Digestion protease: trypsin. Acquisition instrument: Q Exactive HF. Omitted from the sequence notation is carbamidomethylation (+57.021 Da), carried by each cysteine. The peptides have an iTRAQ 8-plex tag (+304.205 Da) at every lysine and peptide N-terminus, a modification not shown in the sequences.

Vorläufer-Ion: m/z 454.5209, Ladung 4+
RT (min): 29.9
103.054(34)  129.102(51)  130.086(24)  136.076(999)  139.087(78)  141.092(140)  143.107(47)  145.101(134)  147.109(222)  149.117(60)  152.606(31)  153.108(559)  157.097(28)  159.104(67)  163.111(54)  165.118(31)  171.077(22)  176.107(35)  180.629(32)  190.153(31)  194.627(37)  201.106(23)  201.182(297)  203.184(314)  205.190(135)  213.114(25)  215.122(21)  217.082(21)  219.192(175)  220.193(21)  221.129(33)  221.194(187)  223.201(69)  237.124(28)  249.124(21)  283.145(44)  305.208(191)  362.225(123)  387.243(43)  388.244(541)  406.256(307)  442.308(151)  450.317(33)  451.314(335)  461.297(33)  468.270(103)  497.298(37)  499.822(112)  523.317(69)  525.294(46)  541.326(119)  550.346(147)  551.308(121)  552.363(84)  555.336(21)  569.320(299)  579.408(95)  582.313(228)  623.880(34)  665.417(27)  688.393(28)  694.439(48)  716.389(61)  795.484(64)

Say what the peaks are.
- 451.314: y1
- 442.308: y2++
- 499.822: y3++
- 550.346: y4++
- 623.880: y5++
- 406.256: b1
- 569.320: b2
- 716.389: b3
- 551.308: b2-H2O
- 541.326: a2
- 688.393: a3
- 136.076: imm. Y
- 305.208: tag ion

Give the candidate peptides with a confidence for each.
- TYFTDKK | firm

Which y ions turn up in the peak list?
y1, y2, y3, y4 and y5.

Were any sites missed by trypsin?
It contains 1, located after K6.